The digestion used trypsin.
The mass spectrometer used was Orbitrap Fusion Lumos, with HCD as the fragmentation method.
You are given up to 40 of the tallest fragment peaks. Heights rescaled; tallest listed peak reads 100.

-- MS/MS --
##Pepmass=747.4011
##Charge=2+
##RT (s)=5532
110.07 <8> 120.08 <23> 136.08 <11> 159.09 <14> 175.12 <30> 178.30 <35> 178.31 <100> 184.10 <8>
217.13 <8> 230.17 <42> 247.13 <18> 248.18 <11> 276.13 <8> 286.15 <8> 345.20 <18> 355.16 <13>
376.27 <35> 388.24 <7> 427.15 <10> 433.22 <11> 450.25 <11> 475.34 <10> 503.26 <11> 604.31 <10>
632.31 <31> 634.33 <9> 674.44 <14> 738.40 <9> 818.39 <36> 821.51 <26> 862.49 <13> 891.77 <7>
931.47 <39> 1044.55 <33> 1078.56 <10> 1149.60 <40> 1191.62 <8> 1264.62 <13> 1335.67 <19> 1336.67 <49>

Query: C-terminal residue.
The residue is arginine (R).

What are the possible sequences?
(tmt)-DASEWLIFQR
Probability: 99%
Could also be: n/a

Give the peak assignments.
120.08  imm(F)
159.09  imm(W)
175.12  y_1
230.17  cleaved tag
276.13  int FQ
286.15  y_2-NH3
345.20  b_1
388.24  a_2
433.22  y_3-NH3
450.25  y_3
503.26  b_3
604.31  a_4
632.31  b_4
818.39  b_5
862.49  y_6
931.47  b_6
1044.55  b_7
1078.56  y_8
1149.60  y_9
1191.62  b_8

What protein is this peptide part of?
3-phosphoinositide-dependent protein kinase 1 (PDPK1, Q9XF67), residues 254 to 263; the same sequence is also encoded elsewhere (other genes: 7).

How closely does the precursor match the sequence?
The m/z calculates to 747.4011, so the error is 0.0 ppm.